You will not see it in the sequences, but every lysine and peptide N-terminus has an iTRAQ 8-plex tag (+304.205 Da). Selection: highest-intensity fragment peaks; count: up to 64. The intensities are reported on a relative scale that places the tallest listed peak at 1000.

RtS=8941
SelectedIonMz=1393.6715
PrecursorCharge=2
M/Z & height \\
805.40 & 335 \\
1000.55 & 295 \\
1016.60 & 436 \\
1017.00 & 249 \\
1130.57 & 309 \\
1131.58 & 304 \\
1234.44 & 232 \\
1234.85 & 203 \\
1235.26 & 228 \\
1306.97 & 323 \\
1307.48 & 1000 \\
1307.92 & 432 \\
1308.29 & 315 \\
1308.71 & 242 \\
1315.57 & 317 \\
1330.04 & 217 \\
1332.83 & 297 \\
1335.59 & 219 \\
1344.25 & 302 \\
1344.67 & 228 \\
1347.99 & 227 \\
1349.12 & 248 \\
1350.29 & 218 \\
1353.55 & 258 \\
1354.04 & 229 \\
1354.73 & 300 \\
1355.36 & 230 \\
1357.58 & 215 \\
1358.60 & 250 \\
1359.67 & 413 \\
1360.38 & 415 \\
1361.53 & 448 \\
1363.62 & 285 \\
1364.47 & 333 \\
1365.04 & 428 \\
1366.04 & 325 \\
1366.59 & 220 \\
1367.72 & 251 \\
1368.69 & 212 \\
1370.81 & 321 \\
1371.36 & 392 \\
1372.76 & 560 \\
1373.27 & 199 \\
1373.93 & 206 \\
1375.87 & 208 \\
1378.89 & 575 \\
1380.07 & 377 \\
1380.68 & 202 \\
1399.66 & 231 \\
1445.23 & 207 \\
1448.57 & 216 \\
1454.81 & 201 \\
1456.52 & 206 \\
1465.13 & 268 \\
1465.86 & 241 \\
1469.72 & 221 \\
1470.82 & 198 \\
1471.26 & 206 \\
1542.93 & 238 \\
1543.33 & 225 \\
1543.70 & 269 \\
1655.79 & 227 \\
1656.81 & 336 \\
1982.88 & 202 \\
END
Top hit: unassigned
Measured neutral mass: 2785.328 Da

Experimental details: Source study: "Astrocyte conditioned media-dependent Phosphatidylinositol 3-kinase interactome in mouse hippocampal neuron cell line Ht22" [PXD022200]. The sample was prepared from Mus musculus. Sample details: strain: Ht22; material: cells; extract: PI3K p85 immunoprecipitate; mixed channels: astrocyte conditioned media x3, cell-free media x3, blocking-peptide negative control. The protein sample was treated with trypsin for digestion. Spectra were acquired by CID fragmentation; the instrument was Orbitrap Fusion. Low-resolution MS/MS; allow 0.5 m/z on fragment masses.